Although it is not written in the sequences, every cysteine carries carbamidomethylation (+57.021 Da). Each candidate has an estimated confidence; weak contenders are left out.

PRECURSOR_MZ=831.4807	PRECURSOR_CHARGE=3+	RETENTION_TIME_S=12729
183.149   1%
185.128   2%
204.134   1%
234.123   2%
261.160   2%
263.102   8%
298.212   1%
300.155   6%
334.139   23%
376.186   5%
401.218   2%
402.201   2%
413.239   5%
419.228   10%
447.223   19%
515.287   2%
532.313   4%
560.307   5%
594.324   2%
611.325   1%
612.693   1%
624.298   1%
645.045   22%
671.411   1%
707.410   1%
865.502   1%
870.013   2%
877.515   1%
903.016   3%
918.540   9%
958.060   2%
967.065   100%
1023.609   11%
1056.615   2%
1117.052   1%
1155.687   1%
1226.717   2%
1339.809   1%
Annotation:
204.134  y2
671.411  y7
1056.615  y11
1155.687  y12
1226.717  y13
1339.809  y14
870.013  y19++
918.540  y20++
967.065  y21++
1023.609  y22++
263.102  b2
334.139  b3
447.223  b4
560.307  b5
958.060  y21-H2O++
419.228  a4
532.313  a5
185.128  int(AI)
298.212  int(AIL)
300.155  int(DAI)
413.239  int(DAIL)
What it could be:
#1 FDAILPPGTGAILAVAASRPTVVAGK (90%)
Mods: none | Monoisotopic mass: 2491.4162 Da | Mass error: +1.6 ppm | Share of listed intensity explained: 81% | Observed mass: 2491.420 Da

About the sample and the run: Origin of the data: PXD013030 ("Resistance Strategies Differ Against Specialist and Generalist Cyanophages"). Experimental condition: organism: Synechococcus; treatment: cyanophage infection. Digestion protease: trypsin. Mass spectrometer Q Exactive, fragmentation HCD.